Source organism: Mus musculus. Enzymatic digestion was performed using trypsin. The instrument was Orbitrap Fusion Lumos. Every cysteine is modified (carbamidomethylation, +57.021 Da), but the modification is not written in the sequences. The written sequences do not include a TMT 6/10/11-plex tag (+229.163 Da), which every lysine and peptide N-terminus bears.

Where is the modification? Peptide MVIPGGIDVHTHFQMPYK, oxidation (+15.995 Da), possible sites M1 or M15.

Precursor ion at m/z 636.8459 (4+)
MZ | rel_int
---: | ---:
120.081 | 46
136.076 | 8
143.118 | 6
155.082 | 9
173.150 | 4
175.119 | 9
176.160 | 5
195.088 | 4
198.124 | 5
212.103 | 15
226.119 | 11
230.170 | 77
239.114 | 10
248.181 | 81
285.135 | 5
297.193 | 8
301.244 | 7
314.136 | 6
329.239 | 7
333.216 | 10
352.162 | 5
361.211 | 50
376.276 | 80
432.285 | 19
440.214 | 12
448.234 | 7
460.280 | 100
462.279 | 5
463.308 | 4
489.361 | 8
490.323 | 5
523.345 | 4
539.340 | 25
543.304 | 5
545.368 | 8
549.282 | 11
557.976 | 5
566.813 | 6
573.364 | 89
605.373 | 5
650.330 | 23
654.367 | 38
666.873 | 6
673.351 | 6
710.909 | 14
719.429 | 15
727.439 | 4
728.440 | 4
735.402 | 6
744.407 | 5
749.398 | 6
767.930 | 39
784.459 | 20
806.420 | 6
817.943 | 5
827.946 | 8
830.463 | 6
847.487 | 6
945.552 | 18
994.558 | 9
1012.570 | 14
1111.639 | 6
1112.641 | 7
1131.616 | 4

Modification at M15 explains b1+ at 361.211, b2+ at 460.280 and b3+ at 573.364; modification at M1 does not. The peptide is MVIPGGIDVHTHFQM(+15.99)PYK, with the modification on M15.

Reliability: confident, 99%
Peaks accounted for:
120.081	F immonium
136.076	Y immonium
155.082	internal PG
212.103	internal PGG
230.170	cleaved tag
239.114	internal HT
285.135	internal HF
333.216	a1+
352.162	internal DVH
361.211	b1+
376.276	y1+
432.285	a2+
440.214	internal PGGID
460.280	b2+
539.340	y2+
545.368	a3+
573.364	b3+
719.429	y4-CH4SO+
727.439	b5+
784.459	b6+
847.487	y5-CH4SO+
994.558	b8-H2O+
1012.570	b8+
1111.639	b9+
1112.641	b9+ iso1
1131.616	y7-CH4SO+